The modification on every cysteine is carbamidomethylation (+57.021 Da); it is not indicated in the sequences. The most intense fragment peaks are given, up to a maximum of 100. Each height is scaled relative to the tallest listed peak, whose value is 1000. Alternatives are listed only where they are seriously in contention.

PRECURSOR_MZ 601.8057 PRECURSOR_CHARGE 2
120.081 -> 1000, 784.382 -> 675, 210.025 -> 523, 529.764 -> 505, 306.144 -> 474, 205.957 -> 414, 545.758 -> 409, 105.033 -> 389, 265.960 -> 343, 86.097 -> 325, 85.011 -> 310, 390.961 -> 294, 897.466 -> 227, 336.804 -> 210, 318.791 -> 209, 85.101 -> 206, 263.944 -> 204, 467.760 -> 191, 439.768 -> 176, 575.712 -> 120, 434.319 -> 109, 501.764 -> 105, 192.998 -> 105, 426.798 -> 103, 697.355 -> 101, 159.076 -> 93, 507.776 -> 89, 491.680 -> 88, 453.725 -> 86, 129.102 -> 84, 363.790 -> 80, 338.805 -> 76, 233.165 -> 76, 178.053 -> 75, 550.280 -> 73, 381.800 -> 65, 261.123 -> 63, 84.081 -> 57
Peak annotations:
| m/z | ion |
|---|---|
| 120.081 | imm(F) |
| 784.382 | y7 |
| 306.144 | b3 |
| 86.097 | imm(L/I) |
| 897.466 | y8 |
| 697.355 | y6 |
| 159.076 | b2 |
| 129.102 | y1-H2O |
| 550.280 | y5 |
| 84.081 | imm(K-NH3) |
Ranking: {"TGFISFSNTTK": "99%"}
Modifications: none
Chemical formula: C54H83N13O18
Calculated mass: 1201.5979 Da
Precursor mass error: -0.9 ppm
Explained intensity: 36%
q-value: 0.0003
Order not shown by the fragments: T1-G2, S7-K11

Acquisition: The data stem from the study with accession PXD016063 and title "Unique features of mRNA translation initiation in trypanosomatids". Species listed for the study: Leishmania tarentolae and Trypanosoma cruzi strain CL Brener. The proteins were cleaved with trypsin. Acquisition instrument: Q Exactive.